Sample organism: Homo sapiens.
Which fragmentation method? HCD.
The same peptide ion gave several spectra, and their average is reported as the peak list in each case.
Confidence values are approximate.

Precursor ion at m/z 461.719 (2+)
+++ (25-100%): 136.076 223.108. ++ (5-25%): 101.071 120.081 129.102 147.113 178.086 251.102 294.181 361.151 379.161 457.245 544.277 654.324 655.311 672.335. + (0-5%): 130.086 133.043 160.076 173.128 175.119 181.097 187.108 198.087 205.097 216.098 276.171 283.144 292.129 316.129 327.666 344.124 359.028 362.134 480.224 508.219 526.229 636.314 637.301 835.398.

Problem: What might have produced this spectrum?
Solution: SYQSYFK
Estimated confidence: very strong, 99%

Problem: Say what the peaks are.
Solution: 101.071 = imm(Q), 120.081 = imm(F), 129.102 = y1-H2O, 130.086 = y1-NH3, 136.076 = imm(Y), 147.113 = y1, 198.087 = internal-QS-H2O, 216.098 = internal-QS, 223.108 = a2, 251.102 = b2, 276.171 = y2-H2O, 292.129 = internal-YQ, 294.181 = y2, 327.666 = y5-H2O^2, 361.151 = b3-H2O, 362.134 = b3-NH3, 379.161 = b3, 457.245 = y3, 526.229 = internal-QSYF, 544.277 = y4, 654.324 = y5-H2O, 655.311 = y5-NH3, 672.335 = y5, 835.398 = y6